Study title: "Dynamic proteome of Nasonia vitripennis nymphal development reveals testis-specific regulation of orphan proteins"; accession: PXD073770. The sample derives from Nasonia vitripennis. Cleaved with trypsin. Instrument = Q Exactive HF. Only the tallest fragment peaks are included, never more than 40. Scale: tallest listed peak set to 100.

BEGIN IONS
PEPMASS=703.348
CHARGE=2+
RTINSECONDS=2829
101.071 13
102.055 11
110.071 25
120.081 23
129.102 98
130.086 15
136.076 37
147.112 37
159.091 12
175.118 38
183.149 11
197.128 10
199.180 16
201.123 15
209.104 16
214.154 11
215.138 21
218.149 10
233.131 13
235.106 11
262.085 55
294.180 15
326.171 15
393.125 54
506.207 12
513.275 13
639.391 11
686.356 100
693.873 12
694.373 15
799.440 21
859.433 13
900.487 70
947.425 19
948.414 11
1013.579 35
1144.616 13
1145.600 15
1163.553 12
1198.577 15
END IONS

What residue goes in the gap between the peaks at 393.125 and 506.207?
The spacing comes out at 113.082. That corresponds to leucine or isoleucine (L/I), residue mass 113.084.

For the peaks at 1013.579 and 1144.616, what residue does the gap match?
Measured gap 131.037 versus residue mass 131.040: a match to methionine (M).

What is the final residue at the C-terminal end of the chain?
R = arginine.

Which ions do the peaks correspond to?
ion	m/z
y1	175.118
y6	686.356
y7	799.440
y8	900.487
y9	1013.579
y10	1144.616
b2	262.085
b3	393.125
b4	506.207
int(IT-H2O)	197.128
int(IT)	215.138
Q immonium	101.071

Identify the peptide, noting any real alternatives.
- M(ox)NMITIPQQASR (firm)

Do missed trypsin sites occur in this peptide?
No.

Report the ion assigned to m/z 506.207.
It is b4 at m/z 506.207: the first 4 residues (MNMI), charge 1+.

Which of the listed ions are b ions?
b2, b3 and b4.

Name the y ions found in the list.
y1, y6, y7, y8, y9 and y10.